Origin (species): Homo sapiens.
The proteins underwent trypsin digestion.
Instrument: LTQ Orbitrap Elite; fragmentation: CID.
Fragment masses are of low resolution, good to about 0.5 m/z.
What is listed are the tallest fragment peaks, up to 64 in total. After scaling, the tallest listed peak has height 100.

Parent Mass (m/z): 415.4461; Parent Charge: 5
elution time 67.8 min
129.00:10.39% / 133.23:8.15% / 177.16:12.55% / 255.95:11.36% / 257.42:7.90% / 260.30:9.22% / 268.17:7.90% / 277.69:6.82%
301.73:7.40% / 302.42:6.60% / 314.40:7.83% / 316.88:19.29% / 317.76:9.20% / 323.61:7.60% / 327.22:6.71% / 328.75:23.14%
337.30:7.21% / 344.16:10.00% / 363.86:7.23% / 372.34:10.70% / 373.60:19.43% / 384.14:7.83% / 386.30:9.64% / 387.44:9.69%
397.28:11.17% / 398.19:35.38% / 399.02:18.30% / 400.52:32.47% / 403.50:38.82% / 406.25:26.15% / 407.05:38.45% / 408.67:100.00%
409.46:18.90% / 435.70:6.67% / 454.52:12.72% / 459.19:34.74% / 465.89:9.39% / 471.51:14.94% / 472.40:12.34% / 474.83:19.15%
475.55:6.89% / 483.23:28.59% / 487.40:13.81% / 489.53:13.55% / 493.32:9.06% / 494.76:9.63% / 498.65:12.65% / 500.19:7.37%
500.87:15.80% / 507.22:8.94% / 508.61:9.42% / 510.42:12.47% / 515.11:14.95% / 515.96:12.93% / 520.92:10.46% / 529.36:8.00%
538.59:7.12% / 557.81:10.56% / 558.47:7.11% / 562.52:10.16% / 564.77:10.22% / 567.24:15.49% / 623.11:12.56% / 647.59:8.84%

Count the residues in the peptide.
17 residues.

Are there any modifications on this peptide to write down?
None.

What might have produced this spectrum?
KKQEWIQAIHSTIHLLK
Confidence: secure, 99%
Other contenders: none

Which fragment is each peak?
260.30 y2, 471.51 b7++, 474.83 y8++, 493.32 y4-NH3, 510.42 y4

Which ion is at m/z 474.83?
The peak at m/z 474.83 belongs to y8++, i.e. the last 8 residues (HSTIHLLK), charge 2+.

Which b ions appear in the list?
b7.

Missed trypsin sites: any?
Missed cleavage count: 2; located after K1 and K2.